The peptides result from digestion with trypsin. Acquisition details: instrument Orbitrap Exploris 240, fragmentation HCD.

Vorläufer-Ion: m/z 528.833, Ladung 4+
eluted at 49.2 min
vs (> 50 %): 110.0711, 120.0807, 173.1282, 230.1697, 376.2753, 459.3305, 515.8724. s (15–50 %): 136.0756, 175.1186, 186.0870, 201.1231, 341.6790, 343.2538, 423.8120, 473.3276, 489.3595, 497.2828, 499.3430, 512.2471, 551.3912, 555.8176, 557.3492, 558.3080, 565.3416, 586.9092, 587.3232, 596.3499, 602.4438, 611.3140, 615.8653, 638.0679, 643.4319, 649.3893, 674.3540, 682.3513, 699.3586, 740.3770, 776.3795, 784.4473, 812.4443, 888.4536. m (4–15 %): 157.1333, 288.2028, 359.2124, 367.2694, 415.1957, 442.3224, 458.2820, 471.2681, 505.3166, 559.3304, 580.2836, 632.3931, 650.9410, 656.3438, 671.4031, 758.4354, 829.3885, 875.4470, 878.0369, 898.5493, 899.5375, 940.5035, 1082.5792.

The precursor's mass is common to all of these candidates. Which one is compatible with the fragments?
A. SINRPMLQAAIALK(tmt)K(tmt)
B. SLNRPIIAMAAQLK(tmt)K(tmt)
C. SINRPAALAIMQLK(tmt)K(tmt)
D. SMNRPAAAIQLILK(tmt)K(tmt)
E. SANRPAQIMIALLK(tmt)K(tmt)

A fits best.

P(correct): 99%
Matched peaks: 376.2753 y1, 367.2694 y2++, 423.8120 y3++, 459.3305 y4++, 515.8724 y5++, 551.3912 y6++, 586.9092 y7++, 650.9410 y8++, 638.0679 y13+++, 201.1231 b2, 471.2681 b4, 699.3586 b6, 812.4443 b7, 940.5035 b8, 1082.5792 b10, 173.1282 a2, 784.4473 a7, 230.1697 tag ion